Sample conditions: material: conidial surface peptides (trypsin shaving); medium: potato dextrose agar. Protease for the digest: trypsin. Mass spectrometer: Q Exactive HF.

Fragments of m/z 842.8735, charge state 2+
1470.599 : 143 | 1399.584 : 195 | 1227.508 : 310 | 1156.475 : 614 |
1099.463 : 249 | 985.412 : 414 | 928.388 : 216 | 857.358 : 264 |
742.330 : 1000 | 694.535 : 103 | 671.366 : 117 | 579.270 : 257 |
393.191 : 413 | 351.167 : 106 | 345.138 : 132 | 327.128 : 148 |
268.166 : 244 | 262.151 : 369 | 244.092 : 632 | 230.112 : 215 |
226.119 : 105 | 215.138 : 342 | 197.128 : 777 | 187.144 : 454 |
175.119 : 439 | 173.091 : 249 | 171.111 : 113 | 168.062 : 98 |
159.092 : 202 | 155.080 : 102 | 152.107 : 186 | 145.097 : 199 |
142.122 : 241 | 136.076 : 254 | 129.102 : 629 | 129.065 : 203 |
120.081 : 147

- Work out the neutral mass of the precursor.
  Evaluating 2 × (m/z − 1.00728) gives 1683.732 Da.

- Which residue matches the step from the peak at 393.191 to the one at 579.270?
  For a gap of 186.079, the match is tryptophan (W), with residue mass 186.079.

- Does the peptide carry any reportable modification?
  No, there is none to report.

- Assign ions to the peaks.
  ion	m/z
internal-AG	129.07
immonium Y	136.08
internal-TA-CO	145.10
internal-TA-H2O	155.08
immonium W	159.09
internal-TA	173.09
y1+	175.12
a2+	187.14
b2-H2O+	197.13
b2+	215.14
internal-TAG	230.11
internal-AGD	244.09
y2+	262.15
b3-H2O+	268.17
internal-TAGD	345.14
y3+	393.19
y4+	579.27
y5+	742.33
y6+	857.36
y7+	928.39
y8+	985.41
y9+	1099.46
y10+	1156.48
y11+	1227.51
y13+	1399.58
y14+	1470.60

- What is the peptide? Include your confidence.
  LTAGDAGNGADYWMSR
Estimated probability: 0.99
Other candidates: none found

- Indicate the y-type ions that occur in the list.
  y1, y2, y3, y4, y5, y6, y7, y8, y9, y10, y11, y13 and y14.

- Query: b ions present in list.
  b2.

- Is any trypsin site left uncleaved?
  None.

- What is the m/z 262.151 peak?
  m/z 262.151 is due to y2+, that is, the last 2 residues (SR), charge 1+.